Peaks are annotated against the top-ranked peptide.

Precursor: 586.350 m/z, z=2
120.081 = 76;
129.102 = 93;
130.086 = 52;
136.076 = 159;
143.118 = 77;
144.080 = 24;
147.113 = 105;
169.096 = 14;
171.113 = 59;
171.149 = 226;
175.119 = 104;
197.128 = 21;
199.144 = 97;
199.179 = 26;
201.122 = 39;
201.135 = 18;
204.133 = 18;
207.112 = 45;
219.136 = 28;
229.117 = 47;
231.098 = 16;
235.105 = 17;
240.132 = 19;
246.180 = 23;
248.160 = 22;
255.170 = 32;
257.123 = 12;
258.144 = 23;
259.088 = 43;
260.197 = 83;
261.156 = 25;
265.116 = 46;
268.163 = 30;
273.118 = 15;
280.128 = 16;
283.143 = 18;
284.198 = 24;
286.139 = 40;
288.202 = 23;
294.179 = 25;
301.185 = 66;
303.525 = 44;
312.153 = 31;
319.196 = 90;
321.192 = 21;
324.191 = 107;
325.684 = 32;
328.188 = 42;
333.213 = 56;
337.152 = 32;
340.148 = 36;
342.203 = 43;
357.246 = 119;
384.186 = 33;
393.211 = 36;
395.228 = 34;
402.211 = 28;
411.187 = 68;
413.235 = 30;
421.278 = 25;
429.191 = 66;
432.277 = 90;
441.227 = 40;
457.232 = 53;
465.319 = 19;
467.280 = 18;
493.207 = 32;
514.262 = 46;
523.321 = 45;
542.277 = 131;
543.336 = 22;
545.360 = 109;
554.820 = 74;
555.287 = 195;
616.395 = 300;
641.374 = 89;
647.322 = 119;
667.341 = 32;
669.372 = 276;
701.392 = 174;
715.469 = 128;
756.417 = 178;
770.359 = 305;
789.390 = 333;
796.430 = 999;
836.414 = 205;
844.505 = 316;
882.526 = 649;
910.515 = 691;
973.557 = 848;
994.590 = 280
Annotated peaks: 147.113: y(1) +K; 248.160: y(2) +T; 319.196: y(3) +A; 432.277: y(4) +I; 545.360: y(5) +L; 616.395: y(6) +A; 715.469: y(7) +V; 844.505: y(8) +E; 973.557: y(9) +E; 199.144: b(2) +VV; 328.188: b(3) +E; 457.232: b(4) +E; 129.102: y(1)-H2O; 130.086: y(1)-NH3; 301.185: y(3)-H2O; 171.149: a(2); 284.198: VAL internal; 413.235: EVAL internal
Top hit: VVEEVALIATK 0.99
Mods: none; Formula: C53H94N12O17; Matched intensity: 28%; Residues whose order the peaks leave open: none

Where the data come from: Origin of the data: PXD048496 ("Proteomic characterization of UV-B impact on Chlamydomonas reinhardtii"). Derived from Chlamydomonas reinhardtii. Sample details: material: cells, membrane-enriched pellet; treatment: control (UV-B blocked); time: 16 h; medium: High Salt Medium. Enzyme: trypsin. The measurements were made on Q Exactive HF.